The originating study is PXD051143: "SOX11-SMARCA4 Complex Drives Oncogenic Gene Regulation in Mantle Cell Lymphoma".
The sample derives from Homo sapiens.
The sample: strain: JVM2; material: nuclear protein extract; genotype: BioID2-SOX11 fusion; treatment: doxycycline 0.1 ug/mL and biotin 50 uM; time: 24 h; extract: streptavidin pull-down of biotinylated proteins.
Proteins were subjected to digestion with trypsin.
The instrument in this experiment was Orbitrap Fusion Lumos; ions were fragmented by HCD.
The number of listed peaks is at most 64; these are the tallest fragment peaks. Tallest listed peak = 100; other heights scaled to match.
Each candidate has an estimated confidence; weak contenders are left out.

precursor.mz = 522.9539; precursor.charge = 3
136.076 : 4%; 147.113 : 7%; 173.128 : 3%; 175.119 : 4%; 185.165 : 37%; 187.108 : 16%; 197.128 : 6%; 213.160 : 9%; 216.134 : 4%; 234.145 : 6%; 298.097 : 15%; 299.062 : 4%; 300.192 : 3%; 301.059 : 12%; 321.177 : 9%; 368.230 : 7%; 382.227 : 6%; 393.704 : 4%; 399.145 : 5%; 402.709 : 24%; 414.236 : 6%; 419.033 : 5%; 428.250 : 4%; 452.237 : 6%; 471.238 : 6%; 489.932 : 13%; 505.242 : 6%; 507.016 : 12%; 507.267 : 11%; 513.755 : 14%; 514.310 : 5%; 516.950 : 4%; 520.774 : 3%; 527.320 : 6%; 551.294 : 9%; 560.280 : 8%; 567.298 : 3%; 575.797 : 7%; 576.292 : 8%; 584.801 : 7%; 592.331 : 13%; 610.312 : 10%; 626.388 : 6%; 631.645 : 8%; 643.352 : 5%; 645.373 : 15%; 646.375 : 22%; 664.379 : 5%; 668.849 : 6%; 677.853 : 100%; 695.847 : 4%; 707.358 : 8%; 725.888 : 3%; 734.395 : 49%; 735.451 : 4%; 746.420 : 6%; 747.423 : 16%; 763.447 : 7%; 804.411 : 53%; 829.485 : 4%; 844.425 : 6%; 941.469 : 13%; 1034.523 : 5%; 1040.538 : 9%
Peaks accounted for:
m/z 147.11: y1
m/z 185.17: a2
m/z 213.16: b2
m/z 216.13: y2-H2O
m/z 234.15: y2
m/z 300.19: int LK[Carboxymethyl]
m/z 321.18: y3
m/z 382.23: b6^2+
m/z 393.70: y8-H2O^2+
m/z 402.71: y8^2+
m/z 414.24: int K[Carboxymethyl]QV
m/z 428.25: int LK[Carboxymethyl]Q
m/z 452.24: y12^3+
m/z 471.24: y9^2+
m/z 489.93: y13^3+
m/z 516.95: parent-H2O^3+
m/z 520.77: y10^2+
m/z 527.32: b4
m/z 551.29: int K[Carboxymethyl]QVH
m/z 567.30: b10^2+
m/z 575.80: y11-H2O^2+
m/z 576.29: y11-NH3^2+
m/z 584.80: y11^2+
m/z 592.33: y6
m/z 626.39: b5
m/z 668.85: y12-H2O^2+
m/z 677.85: y12^2+
m/z 707.36: y7
m/z 725.89: y13-NH3^2+
m/z 734.40: y13^2+
m/z 735.45: a6
m/z 746.42: b6-NH3
m/z 763.45: b6
m/z 804.41: y8
m/z 941.47: y9
m/z 1040.54: y10
Top candidate: VLK[Carboxymethyl]QVHPDTGISSK
Confidence: moderate, 75%
Precursor neutral mass: 1565.840 Da